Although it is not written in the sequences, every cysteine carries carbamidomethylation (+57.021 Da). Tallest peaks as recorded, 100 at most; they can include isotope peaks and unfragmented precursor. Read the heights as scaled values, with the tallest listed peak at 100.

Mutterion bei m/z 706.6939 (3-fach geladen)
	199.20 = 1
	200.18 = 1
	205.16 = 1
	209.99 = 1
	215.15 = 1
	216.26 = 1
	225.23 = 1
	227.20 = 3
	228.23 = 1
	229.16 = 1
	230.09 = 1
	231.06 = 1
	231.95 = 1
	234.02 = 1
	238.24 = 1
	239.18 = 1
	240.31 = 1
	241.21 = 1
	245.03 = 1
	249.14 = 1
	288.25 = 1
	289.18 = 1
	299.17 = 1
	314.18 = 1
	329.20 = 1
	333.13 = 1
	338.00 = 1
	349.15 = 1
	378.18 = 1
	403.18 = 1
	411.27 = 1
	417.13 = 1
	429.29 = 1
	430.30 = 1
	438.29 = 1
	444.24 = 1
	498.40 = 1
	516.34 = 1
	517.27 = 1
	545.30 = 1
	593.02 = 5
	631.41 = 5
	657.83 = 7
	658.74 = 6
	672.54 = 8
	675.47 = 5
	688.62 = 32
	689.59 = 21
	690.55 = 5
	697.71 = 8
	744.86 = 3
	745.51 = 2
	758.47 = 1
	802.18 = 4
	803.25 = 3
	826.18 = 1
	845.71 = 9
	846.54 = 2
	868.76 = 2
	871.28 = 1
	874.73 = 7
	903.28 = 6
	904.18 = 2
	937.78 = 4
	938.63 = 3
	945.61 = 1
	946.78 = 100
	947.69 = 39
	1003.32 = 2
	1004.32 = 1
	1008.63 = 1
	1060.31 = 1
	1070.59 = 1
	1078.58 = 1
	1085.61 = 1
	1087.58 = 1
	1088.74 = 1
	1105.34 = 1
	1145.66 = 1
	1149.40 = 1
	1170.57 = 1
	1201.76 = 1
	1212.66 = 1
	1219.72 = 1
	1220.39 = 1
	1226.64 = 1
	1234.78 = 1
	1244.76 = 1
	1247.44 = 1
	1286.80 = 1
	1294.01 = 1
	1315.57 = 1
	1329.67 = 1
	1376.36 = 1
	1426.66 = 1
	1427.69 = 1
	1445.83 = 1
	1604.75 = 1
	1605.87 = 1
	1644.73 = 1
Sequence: LISDSNINNSSVAEKEEIR
Probability correct: 99%
Close rivals: -
Modified residues: none | Elemental formula: C87H148N26O35 | Bonds covered: 7 of 18 | Neutral mass: 2117.060 Da | Cleavage: one end was not made by the enzyme | Stretches of unproven order: N8-V12, A13-R19
Assigned peaks: b2+ at 227.20, y12++ at 688.62, y13++ at 744.86, y14++ at 802.18, y15++ at 845.71, y7+ at 874.73, y16++ at 903.28, y17++ at 946.78

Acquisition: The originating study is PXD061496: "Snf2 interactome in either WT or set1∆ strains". The biological material was derived from Saccharomyces cerevisiae. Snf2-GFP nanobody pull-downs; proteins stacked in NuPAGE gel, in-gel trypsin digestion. Sample details: material: Snf2-GFP affinity purification; extract: GFP nanobody pull-down, in-gel trypsin digest. Peptides were produced with trypsin as the protease. Run on Orbitrap Fusion. Fragment tolerance: 0.5 m/z.